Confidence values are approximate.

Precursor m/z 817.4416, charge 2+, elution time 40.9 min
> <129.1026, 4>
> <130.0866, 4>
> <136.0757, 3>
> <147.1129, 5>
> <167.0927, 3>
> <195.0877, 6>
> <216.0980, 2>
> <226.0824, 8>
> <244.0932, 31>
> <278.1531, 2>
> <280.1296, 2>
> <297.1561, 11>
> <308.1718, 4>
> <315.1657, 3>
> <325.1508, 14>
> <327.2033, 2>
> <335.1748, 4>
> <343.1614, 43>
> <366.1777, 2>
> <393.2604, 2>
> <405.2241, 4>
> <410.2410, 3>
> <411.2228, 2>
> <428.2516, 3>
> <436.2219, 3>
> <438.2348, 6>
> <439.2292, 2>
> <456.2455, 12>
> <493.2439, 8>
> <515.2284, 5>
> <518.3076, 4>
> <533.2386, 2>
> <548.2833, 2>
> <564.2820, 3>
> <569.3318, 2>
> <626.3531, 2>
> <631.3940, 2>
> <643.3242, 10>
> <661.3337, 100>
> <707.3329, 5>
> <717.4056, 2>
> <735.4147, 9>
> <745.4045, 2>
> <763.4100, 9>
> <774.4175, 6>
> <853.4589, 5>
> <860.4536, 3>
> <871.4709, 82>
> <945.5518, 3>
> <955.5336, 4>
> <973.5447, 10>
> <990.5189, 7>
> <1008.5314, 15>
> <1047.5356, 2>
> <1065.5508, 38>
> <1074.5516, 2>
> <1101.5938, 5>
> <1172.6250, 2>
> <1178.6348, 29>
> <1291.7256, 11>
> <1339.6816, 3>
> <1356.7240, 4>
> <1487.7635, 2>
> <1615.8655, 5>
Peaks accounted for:
y1	147.1129
y2	278.1531
y3	335.1748
y4	436.2219
y5	493.2439
y6	564.2820
y7	661.3337
y8	774.4175
y9	871.4709
y10	1008.5314
y11	1065.5508
y12	1178.6348
y13	1291.7256
b2	244.0932
b3	343.1614
b4	456.2455
b5	569.3318
b6	626.3531
b7	763.4100
b9	973.5447
b14	1356.7240
b15	1487.7635
y1-H2O	129.1026
y1-NH3	130.0866
y7-H2O	643.3242
y9-H2O	853.4589
y10-H2O	990.5189
y11-H2O	1047.5356
b2-H2O	226.0824
b3-H2O	325.1508
b4-H2O	438.2348
b7-H2O	745.4045
b9-H2O	955.5336
a2	216.0980
a3	315.1657
a4	428.2516
a7	735.4147
a9	945.5518
int(GH-CO)	167.0927
int(GH)	195.0877
int(IGH)	308.1718
int(NVI)	327.2033
int(IGHP)	405.2241
int(PAGTGM)	515.2284
Likeliest peptide: ENVIIGHPIPAGTGMK [confident]
Mods: none
Calculated mass: 1632.8658 Da
Precursor error: +1.8 ppm
Matched intensity: 89%
Cleavages seen: 14 of 15
Protein match: DNA-directed RNA polymerase subunit beta' (rpoC, A0AAE6M8H3)
Residues: 1353-1368
Measured neutral mass: 1632.869 Da
Stretches of unproven order: E1-N2

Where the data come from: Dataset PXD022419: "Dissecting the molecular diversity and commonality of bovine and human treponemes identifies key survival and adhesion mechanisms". Conditions of this sample: organism: Treponema phagedenis; material: cell pellet. The peptides result from digestion with trypsin. Which instrument? Q Exactive.